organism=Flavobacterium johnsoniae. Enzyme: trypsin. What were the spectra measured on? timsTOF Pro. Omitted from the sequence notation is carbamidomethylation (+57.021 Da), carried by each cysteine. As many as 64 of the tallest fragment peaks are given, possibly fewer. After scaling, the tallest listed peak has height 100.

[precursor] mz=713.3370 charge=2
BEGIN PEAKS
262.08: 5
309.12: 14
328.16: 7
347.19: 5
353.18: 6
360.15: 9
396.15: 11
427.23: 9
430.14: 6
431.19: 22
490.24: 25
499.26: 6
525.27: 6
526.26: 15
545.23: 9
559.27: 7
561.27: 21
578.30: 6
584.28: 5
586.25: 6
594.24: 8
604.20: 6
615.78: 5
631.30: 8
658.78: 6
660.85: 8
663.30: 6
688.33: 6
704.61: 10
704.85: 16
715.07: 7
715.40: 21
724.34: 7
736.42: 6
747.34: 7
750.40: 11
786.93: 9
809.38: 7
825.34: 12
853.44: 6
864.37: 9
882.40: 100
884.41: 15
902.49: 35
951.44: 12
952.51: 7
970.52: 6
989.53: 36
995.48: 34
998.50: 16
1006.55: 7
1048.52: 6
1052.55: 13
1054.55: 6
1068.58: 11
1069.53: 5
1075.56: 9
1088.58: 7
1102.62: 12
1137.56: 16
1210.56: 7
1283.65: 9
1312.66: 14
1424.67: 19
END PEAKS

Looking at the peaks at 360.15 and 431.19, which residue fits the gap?
Here the gap is 71.04, a match for alanine (A) with its residue mass of 71.04.

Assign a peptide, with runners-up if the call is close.
SSNAALGTYASNNR [0.99]

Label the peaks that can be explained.
360.15: b4; 431.19: b5; 490.24: y4; 526.26: b6-H2O; 561.27: y5; 724.34: y6; 882.40: y8; 995.48: y9; 1048.52: y10-H2O; 1137.56: y11

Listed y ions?
y4, y5, y6, y8, y9 and y11.